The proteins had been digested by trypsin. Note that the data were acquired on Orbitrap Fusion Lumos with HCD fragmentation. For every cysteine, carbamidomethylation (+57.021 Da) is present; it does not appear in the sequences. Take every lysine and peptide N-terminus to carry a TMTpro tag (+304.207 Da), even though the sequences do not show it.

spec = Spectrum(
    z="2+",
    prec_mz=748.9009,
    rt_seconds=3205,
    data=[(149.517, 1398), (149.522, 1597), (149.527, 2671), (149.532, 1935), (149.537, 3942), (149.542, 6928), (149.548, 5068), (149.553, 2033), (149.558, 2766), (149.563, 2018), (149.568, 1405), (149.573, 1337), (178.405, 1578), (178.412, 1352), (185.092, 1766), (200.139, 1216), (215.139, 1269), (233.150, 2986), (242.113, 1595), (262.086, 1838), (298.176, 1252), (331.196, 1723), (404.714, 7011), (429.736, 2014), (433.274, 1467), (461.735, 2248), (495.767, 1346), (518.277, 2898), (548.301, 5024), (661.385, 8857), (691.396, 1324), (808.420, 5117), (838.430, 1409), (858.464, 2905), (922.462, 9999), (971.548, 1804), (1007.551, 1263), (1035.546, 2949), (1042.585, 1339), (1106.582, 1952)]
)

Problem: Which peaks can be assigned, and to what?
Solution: y2 +TL at 233.150, b1 +Q at 433.274, b2 +D at 548.301, b3 +L at 661.385, b4 +M(ox) at 808.420, b5 +N at 922.462, b6 +I at 1035.546, b7 +A at 1106.582, y2-H2O at 215.139, b5-CH4SO at 858.464, b6-CH4SO at 971.548, b7-CH4SO at 1042.585, a6 at 1007.551

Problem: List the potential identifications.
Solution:
- QDLM(ox)NIAGTTL [99%]

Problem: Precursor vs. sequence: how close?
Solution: Taking 748.9011 as the calculated m/z, the error equals -0.3 ppm.

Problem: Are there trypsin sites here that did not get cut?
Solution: The peptide contains none.

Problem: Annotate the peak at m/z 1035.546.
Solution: m/z 1035.546, ion b6, the first 6 residues (QDLMNI), charge 1+.